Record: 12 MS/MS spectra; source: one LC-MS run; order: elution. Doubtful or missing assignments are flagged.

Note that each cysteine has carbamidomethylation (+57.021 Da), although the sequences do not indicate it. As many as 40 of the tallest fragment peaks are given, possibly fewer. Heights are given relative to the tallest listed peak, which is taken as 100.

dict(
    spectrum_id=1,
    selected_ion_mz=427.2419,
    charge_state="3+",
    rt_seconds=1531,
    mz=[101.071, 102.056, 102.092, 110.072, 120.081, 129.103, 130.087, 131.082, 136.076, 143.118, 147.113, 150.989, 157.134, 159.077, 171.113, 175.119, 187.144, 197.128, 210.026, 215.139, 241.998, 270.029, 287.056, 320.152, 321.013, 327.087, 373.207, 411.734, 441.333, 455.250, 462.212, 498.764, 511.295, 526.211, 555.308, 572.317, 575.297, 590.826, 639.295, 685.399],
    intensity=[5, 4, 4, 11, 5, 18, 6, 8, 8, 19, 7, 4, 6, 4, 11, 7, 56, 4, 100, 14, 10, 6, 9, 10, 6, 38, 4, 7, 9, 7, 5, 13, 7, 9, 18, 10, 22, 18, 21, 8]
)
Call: VALSSHLGRPKD
Confidence: 0.99
Alternatives: -
Formula: C55H94N18O17 | Monoisotopic mass: 1278.7044 Da | Precursor neutral mass: 1278.704 Da | Order not fixed by the main ion series: G8-D12
Fragment assignments:
572.317  y5
685.399  y6
411.734  y7++
455.250  y8++
498.764  y9++
555.308  y10++
590.826  y11++
171.113  b2
143.118  a2
110.072  imm(H)

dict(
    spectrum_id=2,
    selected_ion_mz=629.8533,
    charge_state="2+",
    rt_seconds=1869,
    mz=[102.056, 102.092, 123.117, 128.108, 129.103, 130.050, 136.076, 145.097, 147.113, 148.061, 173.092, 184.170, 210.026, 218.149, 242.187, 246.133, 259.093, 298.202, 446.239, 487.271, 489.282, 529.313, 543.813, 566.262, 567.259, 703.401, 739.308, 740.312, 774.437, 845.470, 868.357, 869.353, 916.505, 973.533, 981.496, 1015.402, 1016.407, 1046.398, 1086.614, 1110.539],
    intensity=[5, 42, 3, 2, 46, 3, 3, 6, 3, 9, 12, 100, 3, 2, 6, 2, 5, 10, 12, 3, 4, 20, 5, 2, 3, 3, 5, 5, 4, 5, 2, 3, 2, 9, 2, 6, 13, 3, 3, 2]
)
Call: TALGAAAEVEKAK
Confidence: 0.90
Alternatives: -
Formula: C54H95N15O19 | Monoisotopic mass: 1257.6929 Da | Precursor neutral mass: 1257.692 Da | Order not fixed by the main ion series: T1-A2, E8-K11
Fragment assignments:
147.113  y1
218.149  y2
703.401  y6
774.437  y7
845.470  y8
916.505  y9
973.533  y10
487.271  y10++
1086.614  y11
543.813  y11++
173.092  b2
129.103  y1-H2O
145.097  a2
102.056  imm(E)

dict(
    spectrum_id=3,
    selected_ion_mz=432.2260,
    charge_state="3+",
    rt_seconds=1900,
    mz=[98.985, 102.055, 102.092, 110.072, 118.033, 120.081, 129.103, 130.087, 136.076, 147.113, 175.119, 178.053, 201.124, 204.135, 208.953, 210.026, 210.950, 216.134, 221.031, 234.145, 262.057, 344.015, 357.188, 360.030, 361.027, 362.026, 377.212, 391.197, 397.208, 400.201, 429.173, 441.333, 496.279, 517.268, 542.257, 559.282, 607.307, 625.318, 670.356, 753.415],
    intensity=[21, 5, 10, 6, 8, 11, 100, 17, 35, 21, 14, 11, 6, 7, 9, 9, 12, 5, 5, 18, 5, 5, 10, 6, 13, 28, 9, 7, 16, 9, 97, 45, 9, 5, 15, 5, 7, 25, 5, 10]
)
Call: (fo)-REDIKEVYSK
Confidence: 0.85
Alternatives: -
Formula: C56H91N15O20 | Monoisotopic mass: 1293.6565 Da | Precursor neutral mass: 1293.656 Da | Order not fixed by the main ion series: R1-D3
Fragment assignments:
147.113  y1
234.145  y2
397.208  y3
496.279  y4
625.318  y5
753.415  y6
377.212  y6++
429.173  b3
542.257  b4
670.356  b5
400.201  b6++
129.103  y1-H2O
130.087  y1-NH3
216.134  y2-H2O
607.307  y5-H2O
391.197  b6-H2O++
102.055  imm(E)
136.076  imm(Y)

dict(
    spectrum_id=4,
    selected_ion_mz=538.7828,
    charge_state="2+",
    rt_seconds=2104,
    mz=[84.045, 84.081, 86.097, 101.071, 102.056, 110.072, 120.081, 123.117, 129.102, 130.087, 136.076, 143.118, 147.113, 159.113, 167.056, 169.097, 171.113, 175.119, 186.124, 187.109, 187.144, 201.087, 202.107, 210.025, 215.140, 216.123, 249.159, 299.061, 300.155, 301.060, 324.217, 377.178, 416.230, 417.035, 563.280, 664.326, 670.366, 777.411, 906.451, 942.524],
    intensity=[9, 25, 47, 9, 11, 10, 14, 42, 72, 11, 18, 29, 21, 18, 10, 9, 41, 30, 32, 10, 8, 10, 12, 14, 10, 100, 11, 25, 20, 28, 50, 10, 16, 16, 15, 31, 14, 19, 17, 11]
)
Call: VAELTSVSDR
Confidence: 0.99
Alternatives: -
Formula: C44H77N13O18 | Monoisotopic mass: 1075.5510 Da | Precursor neutral mass: 1075.551 Da | Order not fixed by the main ion series: V1-A2, S6-V7, S8-D9
Fragment assignments:
175.119  y1
377.178  y3
563.280  y5
664.326  y6
777.411  y7
906.451  y8
171.113  b2
300.155  b3
143.118  a2
84.045  imm(E-H2O)
86.097  imm(L/I)
102.056  imm(E)

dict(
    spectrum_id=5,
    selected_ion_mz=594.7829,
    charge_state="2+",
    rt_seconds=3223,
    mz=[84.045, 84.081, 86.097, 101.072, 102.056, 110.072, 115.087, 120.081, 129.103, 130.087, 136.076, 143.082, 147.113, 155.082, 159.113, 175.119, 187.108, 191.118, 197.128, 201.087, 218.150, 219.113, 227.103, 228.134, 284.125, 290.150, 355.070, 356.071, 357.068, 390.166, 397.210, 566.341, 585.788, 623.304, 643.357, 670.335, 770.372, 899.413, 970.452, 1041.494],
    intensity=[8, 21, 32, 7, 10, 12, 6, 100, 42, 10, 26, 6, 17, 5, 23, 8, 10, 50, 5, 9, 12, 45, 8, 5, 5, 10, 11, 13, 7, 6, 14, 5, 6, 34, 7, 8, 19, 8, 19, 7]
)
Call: FAAEFPEYSK
Confidence: 0.99
Alternatives: -
Formula: C57H77N11O17 | Monoisotopic mass: 1187.5499 Da | Precursor neutral mass: 1187.551 Da | Order not fixed by the main ion series: P6-E7, Y8-S9
Fragment assignments:
147.113  y1
397.210  y3
623.304  y5
770.372  y6
899.413  y7
970.452  y8
1041.494  y9
219.113  b2
290.150  b3
129.103  y1-H2O
130.087  y1-NH3
191.118  a2
115.087  internal AA-CO
143.082  internal AA
201.087  internal AE
227.103  internal PE
390.166  internal PEY
84.045  imm(E-H2O)
84.081  imm(K-NH3)
102.056  imm(E)
120.081  imm(F)
136.076  imm(Y)

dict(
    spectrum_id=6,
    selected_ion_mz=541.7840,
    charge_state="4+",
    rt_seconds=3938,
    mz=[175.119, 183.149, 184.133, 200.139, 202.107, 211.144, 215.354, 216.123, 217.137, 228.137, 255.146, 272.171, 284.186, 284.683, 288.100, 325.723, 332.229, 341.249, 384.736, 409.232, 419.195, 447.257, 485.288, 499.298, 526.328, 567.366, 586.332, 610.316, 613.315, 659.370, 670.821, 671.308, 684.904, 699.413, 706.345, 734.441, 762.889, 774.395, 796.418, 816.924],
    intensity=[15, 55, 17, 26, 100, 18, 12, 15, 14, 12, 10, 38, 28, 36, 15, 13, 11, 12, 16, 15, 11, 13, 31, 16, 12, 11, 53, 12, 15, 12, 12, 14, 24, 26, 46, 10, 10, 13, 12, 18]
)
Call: SSMIIPSMIGHTISVYN(deam)GKK
Confidence: 0.90
Alternatives: -
Formula: C95H158N24O29S2 | Monoisotopic mass: 2163.1068 Da | Precursor neutral mass: 2163.107 Da | Order not fixed by the main ion series: S1-I4, P6-M8, I9-I13, S14-V15, G18-K20
Fragment assignments:
332.229  y3
447.257  y4
610.316  y5
796.418  y7
659.370  y12++
816.924  y15++
419.195  b4
288.100  b3-H2O

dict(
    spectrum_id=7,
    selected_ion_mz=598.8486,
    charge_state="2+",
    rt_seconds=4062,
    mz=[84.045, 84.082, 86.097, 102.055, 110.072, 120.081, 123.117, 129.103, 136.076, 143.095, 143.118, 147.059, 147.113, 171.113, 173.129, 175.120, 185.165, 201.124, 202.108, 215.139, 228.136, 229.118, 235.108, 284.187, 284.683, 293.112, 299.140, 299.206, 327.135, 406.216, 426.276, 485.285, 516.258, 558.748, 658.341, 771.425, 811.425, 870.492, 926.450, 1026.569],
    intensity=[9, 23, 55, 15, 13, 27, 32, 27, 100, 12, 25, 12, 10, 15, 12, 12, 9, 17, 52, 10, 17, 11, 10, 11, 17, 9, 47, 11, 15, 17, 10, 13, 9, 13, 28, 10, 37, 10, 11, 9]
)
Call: AVGVVIPELN(deam)GK
Confidence: 0.80
Alternatives: -
Precursor neutral mass: 1195.683 Da
Fragment assignments:
147.113  y1
658.341  y6
771.425  y7
870.492  y8
485.285  y9++
171.113  b2
228.136  b3
426.276  b5
129.103  y1-H2O
143.118  a2
84.045  imm(E-H2O)
84.082  imm(K-NH3)
86.097  imm(L/I)
102.055  imm(E)

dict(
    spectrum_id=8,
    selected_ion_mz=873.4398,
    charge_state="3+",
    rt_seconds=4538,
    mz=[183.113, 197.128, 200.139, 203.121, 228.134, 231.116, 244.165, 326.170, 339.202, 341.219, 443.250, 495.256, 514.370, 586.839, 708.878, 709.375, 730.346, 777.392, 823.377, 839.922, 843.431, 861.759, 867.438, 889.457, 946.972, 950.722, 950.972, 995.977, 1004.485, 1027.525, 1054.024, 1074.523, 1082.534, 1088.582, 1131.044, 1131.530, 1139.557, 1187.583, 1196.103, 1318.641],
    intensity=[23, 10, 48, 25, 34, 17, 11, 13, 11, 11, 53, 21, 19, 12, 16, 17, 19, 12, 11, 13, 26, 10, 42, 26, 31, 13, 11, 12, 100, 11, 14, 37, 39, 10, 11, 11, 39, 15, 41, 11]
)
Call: QVLNGVN(deam)DVFDEDTQRGTDLIIR
Confidence: 0.99
Alternatives: -
Formula: C111H180N32O41 | Monoisotopic mass: 2617.2984 Da | Precursor neutral mass: 2617.298 Da | Order not fixed by the main ion series: Q1-V2, F10-D11, E12-D13, T14-D19, L20-R23
Fragment assignments:
514.370  y4
586.839  y10++
708.878  y12++
839.922  y14++
889.457  y15++
946.972  y16++
1004.485  y17++
1054.024  y18++
1082.534  y19++
1139.557  y20++
1196.103  y21++
228.134  b2
341.219  b3
995.977  y17-NH3++
1131.044  y20-NH3++
1187.583  y21-NH3++
495.256  b5-NH3
200.139  a2
867.438  precursor-H2O+++
443.250  internal TDLI
709.375  y12++ isotope

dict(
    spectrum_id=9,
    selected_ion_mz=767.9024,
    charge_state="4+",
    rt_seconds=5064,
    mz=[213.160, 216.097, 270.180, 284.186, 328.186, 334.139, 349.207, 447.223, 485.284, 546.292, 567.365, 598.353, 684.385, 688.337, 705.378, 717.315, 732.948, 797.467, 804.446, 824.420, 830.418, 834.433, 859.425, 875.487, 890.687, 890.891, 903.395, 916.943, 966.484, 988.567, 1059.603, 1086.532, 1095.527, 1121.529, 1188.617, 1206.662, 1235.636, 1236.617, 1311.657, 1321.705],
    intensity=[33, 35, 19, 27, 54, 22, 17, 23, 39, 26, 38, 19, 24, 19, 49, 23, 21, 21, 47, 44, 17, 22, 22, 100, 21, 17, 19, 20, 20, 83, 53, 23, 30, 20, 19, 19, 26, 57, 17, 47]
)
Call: IGVTNIPAIEEVN(deam)MFKNDGEVIHFVGPK
Confidence: 0.80
Alternatives: -
Precursor neutral mass: 3067.580 Da
Fragment assignments:
684.385  y6
797.467  y7
1311.657  y12
859.425  y15++
916.943  y16++
966.484  y17++
1095.527  y19++
824.420  y22+++
270.180  b3
598.353  b6
1086.532  y19-H2O++

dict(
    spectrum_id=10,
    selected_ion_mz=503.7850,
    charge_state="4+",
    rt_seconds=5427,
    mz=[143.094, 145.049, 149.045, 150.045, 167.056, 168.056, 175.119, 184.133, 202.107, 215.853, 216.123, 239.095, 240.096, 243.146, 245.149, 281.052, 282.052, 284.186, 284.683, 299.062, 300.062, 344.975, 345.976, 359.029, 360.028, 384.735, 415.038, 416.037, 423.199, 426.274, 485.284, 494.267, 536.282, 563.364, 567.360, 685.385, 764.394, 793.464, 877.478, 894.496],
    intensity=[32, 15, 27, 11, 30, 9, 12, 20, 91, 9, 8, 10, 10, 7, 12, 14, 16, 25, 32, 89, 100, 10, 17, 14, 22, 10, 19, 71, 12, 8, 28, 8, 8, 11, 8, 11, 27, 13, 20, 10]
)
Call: N(deam)GIHILDLIQTTEFLKR
Confidence: 0.85
Alternatives: -
Formula: C91H150N24O27 | Monoisotopic mass: 2011.1102 Da | Precursor neutral mass: 2011.111 Da | Order not fixed by the main ion series: N1-H4, L6-D7, I9-Q10, T12-E13, F14-K16
Fragment assignments:
175.119  y1
563.364  y4
793.464  y6
894.496  y7
423.199  b4
536.282  b5
764.394  b7
877.478  b8

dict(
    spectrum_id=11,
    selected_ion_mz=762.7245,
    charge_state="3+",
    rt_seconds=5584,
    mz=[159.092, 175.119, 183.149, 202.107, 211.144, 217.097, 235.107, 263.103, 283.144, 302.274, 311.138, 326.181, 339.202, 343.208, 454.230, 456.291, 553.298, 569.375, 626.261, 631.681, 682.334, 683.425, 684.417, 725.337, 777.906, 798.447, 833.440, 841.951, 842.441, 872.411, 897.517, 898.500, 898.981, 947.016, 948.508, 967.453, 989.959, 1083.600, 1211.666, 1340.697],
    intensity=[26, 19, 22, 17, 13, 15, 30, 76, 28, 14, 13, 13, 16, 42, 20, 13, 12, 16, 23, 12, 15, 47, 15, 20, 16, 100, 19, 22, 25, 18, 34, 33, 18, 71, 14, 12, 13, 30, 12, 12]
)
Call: FDMPLQDVEKWVN(deam)NLLPAR
Confidence: 0.95
Alternatives: -
Formula: C104H160N26O30S | Monoisotopic mass: 2285.1514 Da | Precursor neutral mass: 2285.152 Da | Order not fixed by the main ion series: F1-D2, D7-E9, P17-A18
Fragment assignments:
175.119  y1
343.208  y3
456.291  y4
569.375  y5
683.425  y6
798.447  y7
897.517  y8
1083.600  y9
1211.666  y10
777.906  y13++
841.951  y14++
898.500  y15++
947.016  y16++
631.681  y16+++
263.103  b2
326.181  y3-NH3
833.440  y14-NH3++
235.107  a2
183.149  internal PL-CO
211.144  internal PL
339.202  internal PLQ
454.230  internal PLQD
553.298  internal PLQDV
159.092  imm(W)

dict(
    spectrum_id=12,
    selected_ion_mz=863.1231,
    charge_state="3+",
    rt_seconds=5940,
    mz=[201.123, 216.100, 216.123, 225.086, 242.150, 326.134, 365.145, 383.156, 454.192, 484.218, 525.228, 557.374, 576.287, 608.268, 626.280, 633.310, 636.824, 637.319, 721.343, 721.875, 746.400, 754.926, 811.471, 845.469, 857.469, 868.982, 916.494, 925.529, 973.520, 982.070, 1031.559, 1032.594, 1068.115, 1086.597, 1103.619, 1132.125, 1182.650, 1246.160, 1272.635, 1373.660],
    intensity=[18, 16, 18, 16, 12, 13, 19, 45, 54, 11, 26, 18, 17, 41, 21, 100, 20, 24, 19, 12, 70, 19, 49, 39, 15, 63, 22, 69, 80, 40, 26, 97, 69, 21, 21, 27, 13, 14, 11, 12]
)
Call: DLPWAEKTGNLFQLGAVLGCAAVR isolated at M+1
Confidence: 0.90
Alternatives: -
Formula: C116H184N32O33S | Monoisotopic mass: 2585.3424 Da | Precursor neutral mass: 2586.347 Da (M+1 peak) | Order not fixed by the main ion series: D1-Q13, C20-R24
Fragment assignments:
576.287  y5
633.310  y6
746.400  y7
845.469  y8
916.494  y9
973.520  y10
1086.597  y11
201.123  a2
242.150  internal LGA
484.218  internal PWAE

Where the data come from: Sample organism: Ectocarpus siliculosus. Sample details: strain: Ec32; material: histones from isolated nuclei; extract: acid-extracted histones, SDS-PAGE gel band, protease digest. Digestion protease: trypsin. The fragmentation method was HCD, and the measurements were made on Q Exactive HF-X.